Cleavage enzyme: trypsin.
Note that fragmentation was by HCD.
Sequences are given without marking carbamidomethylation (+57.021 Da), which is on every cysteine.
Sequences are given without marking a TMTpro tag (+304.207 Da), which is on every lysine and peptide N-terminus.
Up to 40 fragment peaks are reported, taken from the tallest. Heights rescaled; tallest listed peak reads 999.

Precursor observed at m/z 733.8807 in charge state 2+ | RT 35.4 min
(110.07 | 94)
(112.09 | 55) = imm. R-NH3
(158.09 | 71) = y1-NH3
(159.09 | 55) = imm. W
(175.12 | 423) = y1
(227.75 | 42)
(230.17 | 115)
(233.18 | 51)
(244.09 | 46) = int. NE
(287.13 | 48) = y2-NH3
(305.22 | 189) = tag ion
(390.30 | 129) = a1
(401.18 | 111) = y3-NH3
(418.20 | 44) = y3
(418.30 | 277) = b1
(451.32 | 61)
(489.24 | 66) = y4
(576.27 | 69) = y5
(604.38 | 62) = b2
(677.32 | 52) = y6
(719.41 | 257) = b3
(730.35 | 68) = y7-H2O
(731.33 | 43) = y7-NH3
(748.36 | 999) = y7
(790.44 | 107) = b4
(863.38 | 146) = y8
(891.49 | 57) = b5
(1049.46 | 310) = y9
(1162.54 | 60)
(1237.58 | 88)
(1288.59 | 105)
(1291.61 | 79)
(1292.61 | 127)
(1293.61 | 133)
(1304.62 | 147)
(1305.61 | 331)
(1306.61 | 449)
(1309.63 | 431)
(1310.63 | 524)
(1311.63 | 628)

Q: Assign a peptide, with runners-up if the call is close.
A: LWDATSANER
Match confidence: 0.99
Could also be: none close

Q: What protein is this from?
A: Apoptotic protease-activating factor 1 (APAF1, O14727), residues 769 to 778.

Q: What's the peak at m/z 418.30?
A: That's b1 at m/z 418.30, in other words the first residue (L), charge 1+.

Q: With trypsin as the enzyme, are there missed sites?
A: No.

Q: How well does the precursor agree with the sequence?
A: Computed m/z 733.8816, giving -1.2 ppm error.